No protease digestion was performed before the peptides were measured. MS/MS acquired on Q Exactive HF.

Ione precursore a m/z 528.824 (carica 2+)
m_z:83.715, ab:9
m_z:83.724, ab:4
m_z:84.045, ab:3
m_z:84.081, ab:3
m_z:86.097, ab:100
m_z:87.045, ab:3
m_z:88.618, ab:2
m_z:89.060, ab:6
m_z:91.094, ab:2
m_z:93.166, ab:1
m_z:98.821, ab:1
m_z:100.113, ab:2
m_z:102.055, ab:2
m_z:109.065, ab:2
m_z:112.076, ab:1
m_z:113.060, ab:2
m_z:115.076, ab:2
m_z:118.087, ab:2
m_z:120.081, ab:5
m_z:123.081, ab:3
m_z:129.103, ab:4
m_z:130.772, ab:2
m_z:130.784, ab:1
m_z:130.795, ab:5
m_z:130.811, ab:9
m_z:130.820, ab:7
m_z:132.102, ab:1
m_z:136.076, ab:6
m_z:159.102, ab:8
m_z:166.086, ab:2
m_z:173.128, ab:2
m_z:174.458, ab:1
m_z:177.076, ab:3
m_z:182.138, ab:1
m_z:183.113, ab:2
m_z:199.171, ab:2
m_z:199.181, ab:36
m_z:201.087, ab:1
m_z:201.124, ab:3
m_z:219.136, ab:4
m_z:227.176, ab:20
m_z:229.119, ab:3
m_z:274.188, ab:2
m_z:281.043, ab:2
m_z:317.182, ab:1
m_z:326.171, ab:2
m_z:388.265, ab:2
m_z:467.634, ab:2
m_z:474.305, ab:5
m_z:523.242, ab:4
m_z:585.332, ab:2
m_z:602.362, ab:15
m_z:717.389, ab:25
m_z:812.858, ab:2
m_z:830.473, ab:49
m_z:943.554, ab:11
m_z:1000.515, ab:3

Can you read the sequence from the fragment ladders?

The neutral mass of the precursor (m/z 528.824, 2+) is 1055.633 Da.

Reading from the C-terminal end, the y series starts at water plus a proton (19.018):
y1 118.087: +99.069 = V
y2 274.188: +156.101 = R
y4 474.305: +200.117 = a mass that would fit L/I + S, or T + V
y5 602.362: +128.057 = Q
y6 717.389: +115.027 = D
y7 830.473: +113.084 = L/I
y8 943.554: +113.081 = L/I
Between the last y ion and the whole peptide (MH+): 113.09 = L/I

Combined: LLLDQ<200.117>RV. These steps give only the mass of each gap. L = Leu or Ile.

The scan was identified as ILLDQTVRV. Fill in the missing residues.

TV accounts for the 200.117 gap (calc. 200.116).
Peptide mass: 1055.634 Da (calculated).

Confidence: high, 99%
Labelled peaks:
84.045 → Q-NH3 immonium
86.097 → L/I immonium
118.087 → y1
173.128 → int(TV-CO)
183.113 → int(TV-H2O)
199.181 → a2
201.124 → int(TV)
227.176 → b2
229.119 → int(LD)
274.188 → y2
474.305 → y4
585.332 → y5-NH3
602.362 → y5
717.389 → y6
830.473 → y7
943.554 → y8